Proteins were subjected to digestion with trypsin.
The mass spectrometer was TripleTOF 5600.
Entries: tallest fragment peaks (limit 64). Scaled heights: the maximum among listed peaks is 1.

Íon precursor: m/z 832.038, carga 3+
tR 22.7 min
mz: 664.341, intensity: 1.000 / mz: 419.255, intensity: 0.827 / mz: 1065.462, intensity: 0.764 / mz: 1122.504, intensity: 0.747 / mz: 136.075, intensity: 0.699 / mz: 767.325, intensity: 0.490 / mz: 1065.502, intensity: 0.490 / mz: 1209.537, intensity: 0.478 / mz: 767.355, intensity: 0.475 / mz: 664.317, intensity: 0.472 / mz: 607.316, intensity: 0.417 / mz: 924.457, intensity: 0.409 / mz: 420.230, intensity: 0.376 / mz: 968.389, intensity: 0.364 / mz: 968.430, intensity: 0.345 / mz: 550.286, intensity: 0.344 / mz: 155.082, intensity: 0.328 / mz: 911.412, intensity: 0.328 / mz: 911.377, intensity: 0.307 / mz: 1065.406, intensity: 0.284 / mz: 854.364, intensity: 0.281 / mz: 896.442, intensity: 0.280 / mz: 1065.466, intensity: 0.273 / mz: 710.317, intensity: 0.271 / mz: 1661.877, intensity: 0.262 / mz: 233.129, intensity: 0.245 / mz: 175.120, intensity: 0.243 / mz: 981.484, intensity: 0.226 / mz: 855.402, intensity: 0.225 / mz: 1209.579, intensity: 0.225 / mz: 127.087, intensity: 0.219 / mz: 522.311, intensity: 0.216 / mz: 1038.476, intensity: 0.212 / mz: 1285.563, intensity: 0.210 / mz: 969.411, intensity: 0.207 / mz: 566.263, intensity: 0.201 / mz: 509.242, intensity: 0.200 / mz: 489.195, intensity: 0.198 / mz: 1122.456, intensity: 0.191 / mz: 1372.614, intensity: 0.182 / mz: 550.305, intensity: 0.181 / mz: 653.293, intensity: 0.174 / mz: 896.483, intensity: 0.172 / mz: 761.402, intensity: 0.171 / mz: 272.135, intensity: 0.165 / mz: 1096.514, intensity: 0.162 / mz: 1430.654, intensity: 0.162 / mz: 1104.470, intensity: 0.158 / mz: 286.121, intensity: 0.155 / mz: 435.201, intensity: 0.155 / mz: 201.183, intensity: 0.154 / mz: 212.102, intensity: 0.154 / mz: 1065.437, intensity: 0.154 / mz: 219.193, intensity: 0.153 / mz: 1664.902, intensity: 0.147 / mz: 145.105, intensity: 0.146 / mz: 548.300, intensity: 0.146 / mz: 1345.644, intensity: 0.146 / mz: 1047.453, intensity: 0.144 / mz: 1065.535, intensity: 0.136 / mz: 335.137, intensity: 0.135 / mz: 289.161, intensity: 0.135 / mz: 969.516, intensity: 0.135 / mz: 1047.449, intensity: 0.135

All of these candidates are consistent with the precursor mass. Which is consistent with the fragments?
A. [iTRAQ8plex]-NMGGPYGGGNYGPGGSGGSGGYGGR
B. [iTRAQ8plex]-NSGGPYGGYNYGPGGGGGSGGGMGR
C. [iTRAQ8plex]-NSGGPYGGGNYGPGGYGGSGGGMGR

[iTRAQ8plex]-NMGGPYGGGNYGPGGSGGSGGYGGR, labeled A.

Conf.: almost certain
Identified fragments: 127.087: int GP-CO, 136.075: Imm-Y, 155.082: int GP, 175.120: y(1)+, 212.102: int GGP, 272.135: y(3)-NH3+, 289.161: y(3)+, 335.137: int GNY, 419.255: b(1)+, 435.201: y(4)-NH3+, 509.242: y(5)+, 522.311: a(2)+, 550.305: b(2)+, 566.263: y(6)+, 607.316: b(3)+, 653.293: y(7)+, 664.341: b(4)+, 710.317: y(8)+, 761.402: b(5)+, 767.355: y(9)+, 854.364: y(10)+, 911.412: y(11)+, 924.457: b(6)+, 968.430: y(12)+, 981.484: b(7)+, 1047.453: y(13)-H2O+, 1065.466: y(13)+, 1104.470: y(14)-H2O+, 1122.504: y(14)+, 1209.579: b(10)+, 1285.563: y(15)+, 1372.614: b(11)+